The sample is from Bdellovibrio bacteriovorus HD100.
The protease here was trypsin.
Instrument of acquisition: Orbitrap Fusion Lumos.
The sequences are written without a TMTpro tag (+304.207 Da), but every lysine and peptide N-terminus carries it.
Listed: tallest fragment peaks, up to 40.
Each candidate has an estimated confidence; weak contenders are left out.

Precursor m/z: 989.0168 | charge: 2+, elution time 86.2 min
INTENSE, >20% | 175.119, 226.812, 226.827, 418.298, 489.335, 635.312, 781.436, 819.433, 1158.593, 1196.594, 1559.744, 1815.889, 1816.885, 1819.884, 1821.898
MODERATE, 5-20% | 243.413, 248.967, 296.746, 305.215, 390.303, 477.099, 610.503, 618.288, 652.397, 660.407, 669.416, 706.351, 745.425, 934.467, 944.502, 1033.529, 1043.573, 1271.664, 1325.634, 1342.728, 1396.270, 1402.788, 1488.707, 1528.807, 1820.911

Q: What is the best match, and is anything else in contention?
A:
- LAYEYVDLAPFTDR, very strong

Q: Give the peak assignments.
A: 175.119 y1 | 305.215 whole tag | 390.303 a1 | 418.298 b1 | 489.335 b2 | 618.288 y5-NH3 | 635.312 y5 | 652.397 b3 | 706.351 y6 | 781.436 b4 | 819.433 y7 | 934.467 y8 | 944.502 b5 | 1033.529 y9 | 1043.573 b6 | 1158.593 b7 | 1196.594 y10 | 1325.634 y11 | 1342.728 b9 | 1488.707 y12 | 1559.744 y13

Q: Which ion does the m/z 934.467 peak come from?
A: The ion at m/z 934.467 is y8, corresponding to the last 8 residues (DLAPFTDR), charge 1+.